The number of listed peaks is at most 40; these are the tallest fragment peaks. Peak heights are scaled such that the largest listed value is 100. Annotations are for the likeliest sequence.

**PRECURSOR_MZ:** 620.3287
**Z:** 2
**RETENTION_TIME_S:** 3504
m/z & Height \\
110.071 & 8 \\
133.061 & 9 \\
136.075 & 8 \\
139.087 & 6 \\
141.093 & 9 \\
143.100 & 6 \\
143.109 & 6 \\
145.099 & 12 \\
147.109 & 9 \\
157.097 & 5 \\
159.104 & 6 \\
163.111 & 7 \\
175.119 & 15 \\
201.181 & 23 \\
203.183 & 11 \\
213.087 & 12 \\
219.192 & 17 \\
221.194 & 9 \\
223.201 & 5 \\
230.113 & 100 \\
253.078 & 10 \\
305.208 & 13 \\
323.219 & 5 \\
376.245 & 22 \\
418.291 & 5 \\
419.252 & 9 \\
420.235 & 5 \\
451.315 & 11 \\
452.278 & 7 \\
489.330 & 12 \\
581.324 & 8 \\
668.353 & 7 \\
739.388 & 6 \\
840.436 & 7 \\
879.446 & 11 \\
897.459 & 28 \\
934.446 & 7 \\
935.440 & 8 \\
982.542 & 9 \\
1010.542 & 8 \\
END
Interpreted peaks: 133.061 y1 +N, 230.113 y2 +P, 452.278 b1 +[+304.2054]-F, 581.324 b2 +E, 668.353 b3 +S, 739.388 b4 +A, 840.436 b5 +T, 897.459 b6 +G, 1010.542 b7 +L, 213.087 y2-NH3, 879.446 b6-H2O, 982.542 a7
Rank 1: [+304.2054]-FESATGLPN, probability 50%; alternatively [+304.2054]-FESATGIPN, probability 50%
Leucine and isoleucine cannot be told apart here.
Observed mass: 1238.643 Da

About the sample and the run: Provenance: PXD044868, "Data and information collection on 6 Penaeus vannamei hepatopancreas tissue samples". The sample comes from Penaeus vannamei. Conditions of this sample: material: hepatopancreas; treatment: white spot syndrome virus infection; time: 12 h post infection. The sample was digested using trypsin. What were the spectra measured on? Q Exactive HF.